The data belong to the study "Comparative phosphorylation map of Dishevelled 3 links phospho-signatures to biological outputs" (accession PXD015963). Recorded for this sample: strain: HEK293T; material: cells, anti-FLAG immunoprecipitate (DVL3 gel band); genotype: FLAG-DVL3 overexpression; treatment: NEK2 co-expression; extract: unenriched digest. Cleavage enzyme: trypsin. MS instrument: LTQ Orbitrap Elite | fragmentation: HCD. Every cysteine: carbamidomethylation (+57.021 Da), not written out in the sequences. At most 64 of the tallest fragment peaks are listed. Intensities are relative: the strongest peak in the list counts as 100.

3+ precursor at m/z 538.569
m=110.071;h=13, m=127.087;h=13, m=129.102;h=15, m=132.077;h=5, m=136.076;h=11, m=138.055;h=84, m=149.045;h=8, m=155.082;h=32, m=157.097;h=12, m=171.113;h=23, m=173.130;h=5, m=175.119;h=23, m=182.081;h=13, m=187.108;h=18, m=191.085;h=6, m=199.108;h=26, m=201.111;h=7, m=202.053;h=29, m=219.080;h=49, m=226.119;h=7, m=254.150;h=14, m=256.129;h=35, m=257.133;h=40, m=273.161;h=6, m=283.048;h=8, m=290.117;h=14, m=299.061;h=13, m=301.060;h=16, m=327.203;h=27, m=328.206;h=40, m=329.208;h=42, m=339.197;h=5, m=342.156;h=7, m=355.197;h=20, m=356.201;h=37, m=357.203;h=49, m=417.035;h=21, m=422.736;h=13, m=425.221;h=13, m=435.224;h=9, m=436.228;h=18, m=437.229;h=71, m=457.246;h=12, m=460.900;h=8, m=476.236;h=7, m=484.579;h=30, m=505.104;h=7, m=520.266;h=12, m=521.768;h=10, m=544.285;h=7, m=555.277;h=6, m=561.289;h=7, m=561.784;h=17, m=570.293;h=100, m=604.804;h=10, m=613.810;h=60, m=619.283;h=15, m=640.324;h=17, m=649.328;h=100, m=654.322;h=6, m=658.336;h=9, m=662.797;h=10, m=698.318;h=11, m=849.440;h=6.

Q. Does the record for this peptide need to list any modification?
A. Reportable modification: yes; oxidation on M2 and phosphorylation on S7.

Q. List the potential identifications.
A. AM(+15.99)ASPES(+79.97)GLEVRDR
Est. probability: 99%

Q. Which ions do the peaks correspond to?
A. 155.082 b2-CH4SO; 175.119 y1; 191.085 a2; 219.080 b2; 226.119 b3-CH4SO; 256.129 internal ASP; 273.161 y4++; 290.117 b3; 422.736 y7++; 457.246 y8-H3PO4++; 521.768 y9-H3PO4++; 570.293 y10-H3PO4++; 613.810 y11-H3PO4++; 619.283 y10++; 649.328 y12-H3PO4++; 698.318 y12++

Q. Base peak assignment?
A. The peak at m/z 649.328 is the ion y12-H3PO4++, which here means the last 12 residues (ASPESGLEVRDR), charge 2+ after loss of phosphoric acid.

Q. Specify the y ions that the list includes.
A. y1, y4, y7, y10 and y12.

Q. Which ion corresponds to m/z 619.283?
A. The peak at m/z 619.283 is the ion y10++, which here means the last 10 residues (PESGLEVRDR), charge 2+.

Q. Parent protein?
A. Segment polarity protein dishevelled homolog DVL-3 (DVL3, Q92997), residues 418 to 431.